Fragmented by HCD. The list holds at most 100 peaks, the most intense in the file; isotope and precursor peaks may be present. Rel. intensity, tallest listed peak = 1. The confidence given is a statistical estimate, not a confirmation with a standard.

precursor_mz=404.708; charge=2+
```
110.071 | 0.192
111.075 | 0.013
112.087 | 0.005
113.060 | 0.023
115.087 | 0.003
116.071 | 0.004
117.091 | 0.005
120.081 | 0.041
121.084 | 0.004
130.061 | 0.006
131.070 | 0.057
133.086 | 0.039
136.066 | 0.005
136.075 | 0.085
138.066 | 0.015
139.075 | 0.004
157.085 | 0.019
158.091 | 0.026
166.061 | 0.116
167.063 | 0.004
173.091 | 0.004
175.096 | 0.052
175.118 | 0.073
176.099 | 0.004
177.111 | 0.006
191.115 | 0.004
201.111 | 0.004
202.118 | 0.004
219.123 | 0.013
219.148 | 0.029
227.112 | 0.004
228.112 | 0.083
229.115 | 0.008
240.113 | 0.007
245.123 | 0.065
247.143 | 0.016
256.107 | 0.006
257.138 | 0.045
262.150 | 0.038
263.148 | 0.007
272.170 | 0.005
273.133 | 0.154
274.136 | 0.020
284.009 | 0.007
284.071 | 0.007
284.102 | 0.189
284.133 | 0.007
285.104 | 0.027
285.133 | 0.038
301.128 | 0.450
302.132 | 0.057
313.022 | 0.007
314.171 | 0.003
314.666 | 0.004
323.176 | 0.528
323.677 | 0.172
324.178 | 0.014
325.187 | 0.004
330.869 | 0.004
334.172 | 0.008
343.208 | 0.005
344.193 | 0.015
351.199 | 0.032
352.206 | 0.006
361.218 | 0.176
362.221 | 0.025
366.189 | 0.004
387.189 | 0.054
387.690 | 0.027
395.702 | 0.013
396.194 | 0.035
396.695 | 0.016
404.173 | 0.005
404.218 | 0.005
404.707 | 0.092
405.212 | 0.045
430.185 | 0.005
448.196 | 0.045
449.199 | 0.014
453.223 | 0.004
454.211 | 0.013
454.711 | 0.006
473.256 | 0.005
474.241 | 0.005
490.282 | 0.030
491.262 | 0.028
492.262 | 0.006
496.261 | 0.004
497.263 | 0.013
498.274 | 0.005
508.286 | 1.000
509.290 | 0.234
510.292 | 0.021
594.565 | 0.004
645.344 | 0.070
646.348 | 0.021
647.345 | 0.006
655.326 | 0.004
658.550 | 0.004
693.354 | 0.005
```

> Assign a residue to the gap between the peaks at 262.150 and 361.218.
The observed gap, 99.068, agrees with the residue mass of valine (V), 99.068.

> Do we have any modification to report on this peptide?
None to report.

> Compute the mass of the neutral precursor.
The expression (m/z − 1.00728) × 2 evaluates to 807.401 Da.

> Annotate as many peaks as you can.
175.118: y1 +R
262.150: y2 +S
361.218: y3 +V
508.286: y4 +F
645.344: y5 +H
323.176: y5(2+)
301.128: b2 +YH
448.196: b3 +F
158.091: y1-NH3
245.123: y2-NH3
343.208: y3-H2O
344.193: y3-NH3
491.262: y4-NH3
314.171: y5-H2O(2+)
314.666: y5-NH3(2+)
430.185: b3-H2O
273.133: a2
395.702: parent-H2O(2+)
396.194: parent-NH3(2+)
404.707: parent(2+)
219.148: FV-CO internal
247.143: FV internal
257.138: HF-CO internal
285.133: HF internal
334.172: FVS internal
110.071: Imm-H
112.087: Imm-R-NH3
120.081: Imm-F
136.075: Imm-Y
111.075: Imm-H 13C
121.084: Imm-F 13C
274.136: a2 13C
302.132: b2 13C
323.677: y5(2+) 13C
324.178: y5(2+) 13C2
362.221: y3 13C
396.695: parent-NH3(2+) 13C
405.212: parent(2+) 13C
449.199: b3 13C
492.262: y4-NH3 13C
509.290: y4 13C
510.292: y4 13C2
646.348: y5 13C

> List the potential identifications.
YHFVSR (near certain)

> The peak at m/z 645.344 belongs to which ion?
At m/z 645.344: y5, corresponding to the last 5 residues (HFVSR), charge 1+.

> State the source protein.
Protein PALS1 (PALS1, Q8N3R9), residues 528 to 533.